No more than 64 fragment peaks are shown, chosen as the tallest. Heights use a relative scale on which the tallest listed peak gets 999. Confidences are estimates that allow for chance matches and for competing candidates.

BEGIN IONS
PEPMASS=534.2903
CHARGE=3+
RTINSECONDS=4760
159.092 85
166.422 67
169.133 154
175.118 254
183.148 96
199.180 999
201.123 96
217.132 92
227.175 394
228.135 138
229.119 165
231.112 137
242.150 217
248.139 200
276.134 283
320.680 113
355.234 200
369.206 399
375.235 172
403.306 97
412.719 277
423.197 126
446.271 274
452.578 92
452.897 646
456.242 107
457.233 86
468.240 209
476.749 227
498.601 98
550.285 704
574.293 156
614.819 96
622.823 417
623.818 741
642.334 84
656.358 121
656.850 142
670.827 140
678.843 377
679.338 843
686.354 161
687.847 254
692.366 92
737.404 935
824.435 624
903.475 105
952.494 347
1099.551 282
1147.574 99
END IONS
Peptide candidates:
1. LLQFFQSPH[Carbamidomethyl]ASLR [90%]
Modifications: carbamidomethylation on H9 | Calculated mass: 1599.8522 Da | Intensity explained: 70% | Bond coverage: 10 of 12 | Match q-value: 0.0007 | Order taken from the database: S11-L12
Ions assigned:
- y1, 175.118
- a2, 199.180
- int SL, 201.123
- b2, 227.175
- int LQ, 242.150
- int QF-CO, 248.139
- int QF, 276.134
- y5²⁺, 320.680
- b3, 355.234
- y6²⁺, 369.206
- y3, 375.235
- y7²⁺, 412.719
- y4, 446.271
- y8-NH3²⁺, 468.240
- y8²⁺, 476.749
- y9²⁺, 550.285
- y10-H2O²⁺, 614.819
- y10²⁺, 623.818
- y11-H2O²⁺, 678.843
- y11-NH3²⁺, 679.338
- y11²⁺, 687.847
- y6, 737.404
- y7, 824.435
- y8, 952.494

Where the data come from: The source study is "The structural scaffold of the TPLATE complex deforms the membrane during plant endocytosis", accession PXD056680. Derived from Arabidopsis thaliana. Digestion: trypsin.